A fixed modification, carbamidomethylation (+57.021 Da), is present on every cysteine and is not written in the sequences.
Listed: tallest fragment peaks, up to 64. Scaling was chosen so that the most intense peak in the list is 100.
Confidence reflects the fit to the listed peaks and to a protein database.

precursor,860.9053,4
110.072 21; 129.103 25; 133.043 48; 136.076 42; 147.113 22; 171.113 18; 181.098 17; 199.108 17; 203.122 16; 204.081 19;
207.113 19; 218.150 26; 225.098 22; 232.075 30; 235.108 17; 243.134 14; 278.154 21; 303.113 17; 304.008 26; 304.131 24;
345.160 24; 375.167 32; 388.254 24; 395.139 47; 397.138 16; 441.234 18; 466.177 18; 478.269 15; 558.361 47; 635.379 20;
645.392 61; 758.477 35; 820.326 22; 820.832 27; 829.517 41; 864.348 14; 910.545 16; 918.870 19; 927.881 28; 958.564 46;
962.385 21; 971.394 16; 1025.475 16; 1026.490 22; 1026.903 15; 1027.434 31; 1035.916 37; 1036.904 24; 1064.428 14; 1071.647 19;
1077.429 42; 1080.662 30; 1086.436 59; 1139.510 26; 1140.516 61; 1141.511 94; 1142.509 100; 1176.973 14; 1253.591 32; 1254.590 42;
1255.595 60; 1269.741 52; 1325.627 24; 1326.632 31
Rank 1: HSACQGNSSLGNHSSDSQSETPTLEALSGLGIAK
Match probability: 90%
Other contenders: none close
Modified residues: only the fixed ones
Precursor error: +0.3 ppm
Share of listed intensity explained: 43%
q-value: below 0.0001
Observed mass: 3439.592 Da
Fragment annotation: y_1 (147.113) | y_2 (218.150) | y_4 (388.254) | y_6 (558.361) | y_7 (645.392) | y_8 (758.477) | y_9 (829.517) | y_10 (958.564) | y_11 (1071.647) | y_13 (1269.741) | y_13++ (635.379) | b_2 (225.098) | b_16++ (820.326) | b_18++ (927.881) | b_19++ (971.394) | b_20++ (1035.916) | b_21++ (1086.436) | y_1-H2O (129.103) | b_18-H2O++ (918.870) | b_19-H2O++ (962.385) | b_20-H2O++ (1026.903) | b_21-H2O++ (1077.429) | b_23-NH3++ (1176.973) | PTLE internal (441.234) | Imm-H (110.072) | Imm-C(cam) (133.043) | b_16++ isotope (820.832)

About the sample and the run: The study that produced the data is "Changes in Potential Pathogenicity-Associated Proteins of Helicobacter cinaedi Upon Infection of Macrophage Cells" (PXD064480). The sample originates from Helicobacter cinaedi CCUG 18818 = ATCC BAA-847. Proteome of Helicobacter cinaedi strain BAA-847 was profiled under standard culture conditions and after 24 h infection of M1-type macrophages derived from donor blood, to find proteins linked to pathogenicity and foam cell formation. Experimental condition: strain: ATCC BAA-847. Protease: trypsin. Mass spectrometer used: Q Exactive HF.